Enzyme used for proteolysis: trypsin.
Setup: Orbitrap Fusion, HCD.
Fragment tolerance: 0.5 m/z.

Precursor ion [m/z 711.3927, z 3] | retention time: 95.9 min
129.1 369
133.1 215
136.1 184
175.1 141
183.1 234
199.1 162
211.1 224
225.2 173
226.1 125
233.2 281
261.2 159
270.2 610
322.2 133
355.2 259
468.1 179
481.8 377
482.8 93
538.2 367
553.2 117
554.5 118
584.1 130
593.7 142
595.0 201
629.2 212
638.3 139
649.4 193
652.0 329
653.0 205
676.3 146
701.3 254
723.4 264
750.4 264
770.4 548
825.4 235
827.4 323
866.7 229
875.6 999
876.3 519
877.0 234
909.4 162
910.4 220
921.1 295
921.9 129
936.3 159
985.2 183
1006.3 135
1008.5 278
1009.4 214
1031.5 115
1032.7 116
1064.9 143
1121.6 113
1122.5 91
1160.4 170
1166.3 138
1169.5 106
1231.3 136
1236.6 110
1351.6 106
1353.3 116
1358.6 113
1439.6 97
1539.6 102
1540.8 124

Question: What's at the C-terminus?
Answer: Arginine, symbol R.

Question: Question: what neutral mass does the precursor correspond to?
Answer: The neutral mass is 2131.156 Da, from (m/z − 1.00728) × 3.

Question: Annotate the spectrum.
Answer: 175.1 = y1; 553.2 = y4; 909.4 = y7; 1008.5 = y8; 1121.6 = y9; 1236.6 = y10; 1351.6 = y11; 1539.6 = y13; 770.4 = y13^2+; 827.4 = y14^2+; 875.6 = y15^2+; 584.1 = y15^3+; 270.2 = b3; 936.3 = b17^2+; 649.4 = y5-NH3; 129.1 = a2; 136.1 = imm Y; 1009.4 = y8 iso1; 1122.5 = y9 iso1

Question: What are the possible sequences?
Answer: VGLIPLTSDDIVDKLQYSR [99%]

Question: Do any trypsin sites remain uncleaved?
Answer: 1 altogether: after K14.

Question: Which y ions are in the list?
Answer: y1, y4, y7, y8, y9, y10, y11, y13, y14 and y15.